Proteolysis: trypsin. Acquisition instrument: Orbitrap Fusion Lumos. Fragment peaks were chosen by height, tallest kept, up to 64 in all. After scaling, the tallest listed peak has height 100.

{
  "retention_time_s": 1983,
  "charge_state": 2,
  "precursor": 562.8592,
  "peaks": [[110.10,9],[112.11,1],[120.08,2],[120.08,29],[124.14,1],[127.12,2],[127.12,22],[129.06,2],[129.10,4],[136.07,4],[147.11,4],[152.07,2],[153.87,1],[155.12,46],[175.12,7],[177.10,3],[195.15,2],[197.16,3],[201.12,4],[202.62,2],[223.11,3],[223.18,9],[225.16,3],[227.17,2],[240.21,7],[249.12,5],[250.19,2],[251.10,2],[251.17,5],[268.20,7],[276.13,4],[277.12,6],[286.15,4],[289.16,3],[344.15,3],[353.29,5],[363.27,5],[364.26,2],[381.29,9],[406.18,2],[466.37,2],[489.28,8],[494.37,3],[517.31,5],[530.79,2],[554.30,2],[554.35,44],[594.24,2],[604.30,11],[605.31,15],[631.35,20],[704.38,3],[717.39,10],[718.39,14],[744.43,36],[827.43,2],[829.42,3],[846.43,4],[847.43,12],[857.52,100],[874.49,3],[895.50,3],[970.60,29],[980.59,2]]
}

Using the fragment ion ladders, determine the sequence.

The precursor is at m/z 562.8592, its charge is 2+, and its neutral mass is 1123.704 Da.

y ladder as read from the C-terminus, with water plus a proton (19.018) as the base:
y1 175.12: +156.10 = R
y ion 517.31: +342.19 = a gap that fits R + W (order open)
y ion 631.35: +114.04 = N
y ion 744.43: +113.08 = L/I
y ion 857.52: +113.09 = L/I
y ion 970.60: +113.08 = L/I
Last y -> MH+ (whole peptide): 154.11 = K with the terminal +26.02

b ladder from the N-terminus, baseline proton = 1.007:
b1 155.12: +154.11 = K with the terminal +26.02
b2 268.20: +113.08 = L/I
b3 381.29: +113.09 = L/I
b4 494.37: +113.08 = L/I

These singly charged ions give only part of the sequence: [Delta:H(2)C(2)]-KLLLN[342.19]R. Any L could be I.

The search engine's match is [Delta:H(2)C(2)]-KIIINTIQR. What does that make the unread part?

The gap of 342.19 is TIQ, calculated 342.190.
Its calculated mass is 1123.708 Da, and the precursor gives 1123.704.

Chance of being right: 90%
Ion assignments:
  857.52 y7
  155.12 b1
  554.35 precursor-NH3(2+)
  744.43 y6
  970.60 y8
  127.12 a1
  631.35 y5
  381.29 b3
  175.12 y1
  268.20 b2
  240.21 a2
  251.17 b2-NH3
  517.31 y4
  353.29 a3
  363.27 b3-H2O
  286.15 y2-NH3
  494.37 b4
  466.37 a4
  364.26 b3-NH3
  227.17 internal-II
  250.19 b2-H2O